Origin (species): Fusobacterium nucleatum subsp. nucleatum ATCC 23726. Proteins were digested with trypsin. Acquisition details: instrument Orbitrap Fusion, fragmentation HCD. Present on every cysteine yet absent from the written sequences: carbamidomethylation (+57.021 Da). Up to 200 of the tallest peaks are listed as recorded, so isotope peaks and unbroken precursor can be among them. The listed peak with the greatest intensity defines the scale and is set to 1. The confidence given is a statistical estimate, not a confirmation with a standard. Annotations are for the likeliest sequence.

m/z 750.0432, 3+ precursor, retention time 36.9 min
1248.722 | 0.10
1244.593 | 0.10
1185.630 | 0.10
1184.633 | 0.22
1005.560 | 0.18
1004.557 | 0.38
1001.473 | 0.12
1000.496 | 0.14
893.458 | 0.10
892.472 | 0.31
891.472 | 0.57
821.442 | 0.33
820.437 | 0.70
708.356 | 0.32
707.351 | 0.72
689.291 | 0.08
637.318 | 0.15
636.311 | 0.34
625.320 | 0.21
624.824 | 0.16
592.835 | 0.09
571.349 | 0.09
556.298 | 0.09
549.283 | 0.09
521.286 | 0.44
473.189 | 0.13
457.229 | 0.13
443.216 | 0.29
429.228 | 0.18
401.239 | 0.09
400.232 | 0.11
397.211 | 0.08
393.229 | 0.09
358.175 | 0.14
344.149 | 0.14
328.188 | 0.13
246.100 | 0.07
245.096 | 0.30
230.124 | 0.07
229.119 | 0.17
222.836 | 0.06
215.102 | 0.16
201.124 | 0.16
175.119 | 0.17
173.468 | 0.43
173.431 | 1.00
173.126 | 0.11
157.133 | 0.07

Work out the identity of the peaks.
175.12 y1; 393.23 y3; 521.29 y4; 636.31 y5; 707.35 y6; 820.44 y7; 891.47 y8; 1004.56 y9; 624.82 y11(2+); 215.10 b2; 328.19 b3; 443.22 b4; 556.30 b5; 1000.50 b9; 1244.59 b11; 625.32 b6-H2O; 201.12 internal LS; 229.12 internal DI; 245.10 internal PM[Oxidation]; 344.15 internal DID; 457.23 internal DIDL; 246.10 internal PM[Oxidation] M+1; 637.32 y5 M+1; 708.36 y6 M+1; 821.44 y7 M+1; 892.47 y8 M+1; 1005.56 y9 M+1

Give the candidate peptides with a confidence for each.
{"VDIDLSIEDPM[Oxidation]LALADQFAR": 0.99}

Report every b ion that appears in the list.
b2, b3, b4, b5, b9 and b11.

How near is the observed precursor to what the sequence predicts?
The computed m/z is 750.0437; the error is therefore -0.7 ppm.